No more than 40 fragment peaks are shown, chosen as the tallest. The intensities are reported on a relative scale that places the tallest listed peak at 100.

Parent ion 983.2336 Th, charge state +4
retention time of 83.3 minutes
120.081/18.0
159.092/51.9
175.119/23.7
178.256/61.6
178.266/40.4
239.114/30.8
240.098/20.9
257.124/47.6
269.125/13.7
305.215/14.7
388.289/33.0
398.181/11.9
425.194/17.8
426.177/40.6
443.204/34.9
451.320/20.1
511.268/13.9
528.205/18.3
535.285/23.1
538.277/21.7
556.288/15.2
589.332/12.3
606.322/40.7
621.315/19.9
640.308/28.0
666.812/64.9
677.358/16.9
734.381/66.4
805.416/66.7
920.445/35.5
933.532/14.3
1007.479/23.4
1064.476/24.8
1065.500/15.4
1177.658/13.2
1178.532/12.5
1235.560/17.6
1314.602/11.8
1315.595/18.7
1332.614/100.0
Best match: QQWITPFTNGDK(+304.21)IGC(+57.02)FALSEPGNGSDAGAASTTAR
Estimated confidence: highly likely
Also possible: none
Mods: a TMTpro tag on K12 and carbamidomethylation on C15
Formula: C163[13C]7H262N46[15N]2O57S
Theoretical neutral mass: 3928.8975 Da
Backbone bonds with an ion: 14 of 34
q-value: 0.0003
Taxon: Mus musculus
Measured neutral mass: 3928.905 Da
Peak labels: 175.119 [y(1)]; 535.285 [y(5)]; 606.322 [y(6)]; 677.358 [y(7)]; 734.381 [y(8)]; 805.416 [y(9)]; 920.445 [y(10)]; 1007.479 [y(11)]; 1178.532 [y(13)]; 1235.560 [y(14)]; 1332.614 [y(15)]; 666.812 [y(15)++]; 257.124 [b(2)]; 443.204 [b(3)]; 556.288 [b(4)]; 1314.602 [y(15)-H2O]; 1315.595 [y(15)-NH3]; 239.114 [b(2)-H2O]; 240.098 [b(2)-NH3]; 425.194 [b(3)-H2O]; 426.177 [b(3)-NH3]; 538.277 [b(4)-H2O]; 640.308 [b(5)-NH3]; 269.125 [PGN internal]; 528.205 [PGNGSD internal]; 120.081 [imm. F]; 159.092 [imm. W]; 305.215 [whole tag]

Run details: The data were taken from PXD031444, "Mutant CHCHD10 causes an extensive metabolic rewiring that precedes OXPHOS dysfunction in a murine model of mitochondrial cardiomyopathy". In terms of species, the sample is from Mus musculus. Conditions of this sample: material: heart. Peptides were generated by digestion with trypsin. Instrument and fragmentation method: Orbitrap Fusion Lumos, HCD.